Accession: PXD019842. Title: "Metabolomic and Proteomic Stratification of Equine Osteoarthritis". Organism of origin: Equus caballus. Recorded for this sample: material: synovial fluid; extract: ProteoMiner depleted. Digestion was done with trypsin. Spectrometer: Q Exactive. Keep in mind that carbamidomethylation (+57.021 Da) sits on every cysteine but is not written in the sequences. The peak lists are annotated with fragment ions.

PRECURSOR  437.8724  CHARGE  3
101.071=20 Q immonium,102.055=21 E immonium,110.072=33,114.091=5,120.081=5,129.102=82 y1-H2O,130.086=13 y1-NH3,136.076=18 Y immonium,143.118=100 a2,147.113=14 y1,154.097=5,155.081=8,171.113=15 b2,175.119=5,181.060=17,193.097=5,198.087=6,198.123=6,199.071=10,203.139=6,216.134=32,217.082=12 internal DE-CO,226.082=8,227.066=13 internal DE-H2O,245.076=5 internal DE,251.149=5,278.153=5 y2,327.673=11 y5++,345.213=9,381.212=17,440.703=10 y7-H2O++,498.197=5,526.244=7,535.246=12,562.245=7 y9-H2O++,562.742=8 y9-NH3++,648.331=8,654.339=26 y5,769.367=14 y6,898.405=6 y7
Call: GLQDEDGYRMK
Confidence: confident, 99%
Modified residues: none
Elemental formula: C54H86N16O20S
Calculated mass: 1310.5925 Da
Cleavages seen: 6 of 10
Protein match: C4a anaphylatoxin (LOC100059239, A0A9L0R7H5)
Neutral mass: 1310.595 Da